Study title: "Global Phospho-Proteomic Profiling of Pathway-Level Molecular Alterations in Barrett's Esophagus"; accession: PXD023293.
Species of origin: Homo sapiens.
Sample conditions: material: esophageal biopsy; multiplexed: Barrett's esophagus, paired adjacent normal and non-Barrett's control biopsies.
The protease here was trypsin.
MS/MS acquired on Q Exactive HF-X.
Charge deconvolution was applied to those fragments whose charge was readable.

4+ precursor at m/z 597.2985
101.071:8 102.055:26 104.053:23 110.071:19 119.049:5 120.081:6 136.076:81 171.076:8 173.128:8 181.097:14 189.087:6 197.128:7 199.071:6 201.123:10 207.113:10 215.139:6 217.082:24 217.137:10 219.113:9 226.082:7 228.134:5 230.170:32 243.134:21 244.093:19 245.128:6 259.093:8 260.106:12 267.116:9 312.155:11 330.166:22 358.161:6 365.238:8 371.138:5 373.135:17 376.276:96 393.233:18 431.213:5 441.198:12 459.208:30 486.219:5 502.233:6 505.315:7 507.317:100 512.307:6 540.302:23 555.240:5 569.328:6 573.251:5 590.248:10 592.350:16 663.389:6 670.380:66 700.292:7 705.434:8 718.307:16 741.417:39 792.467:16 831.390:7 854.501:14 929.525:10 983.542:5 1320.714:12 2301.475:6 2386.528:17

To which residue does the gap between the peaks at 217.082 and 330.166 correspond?
gap=113.084; residue=leucine or isoleucine (L/I); residue mass=113.084

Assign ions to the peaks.
376.276 is y(1), 507.317 is y(2), 670.380 is y(3), 741.417 is y(4), 854.501 is y(5), 983.542 is y(6), 217.082 is b(2), 330.166 is b(3), 459.208 is b(4), 590.248 is b(5), 718.307 is b(6), 831.390 is b(7), 199.071 is b(2)-H2O, 312.155 is b(3)-H2O, 441.198 is b(4)-H2O, 700.292 is b(6)-H2O, 189.087 is a(2), 431.213 is a(4), 173.128 is int(SL-CO), 201.123 is int(SL), 215.139 is int(LE-CO), 226.082 is int(NE-H2O), 228.134 is int(LN), 243.134 is int(LE), 244.093 is int(NE), 259.093 is int(EE), 260.106 is int(MQ), 358.161 is int(DLE), 373.135 is int(NEE), 486.219 is int(LNEE), 502.233 is int(LEMQ), 101.071 is immonium Q, 102.055 is immonium E, 104.053 is immonium M, 136.076 is immonium Y, 230.170 is cleaved tag

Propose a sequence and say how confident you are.
TDLEMQIESLNEELAYMK[TMT6plex]
Confidence: 0.99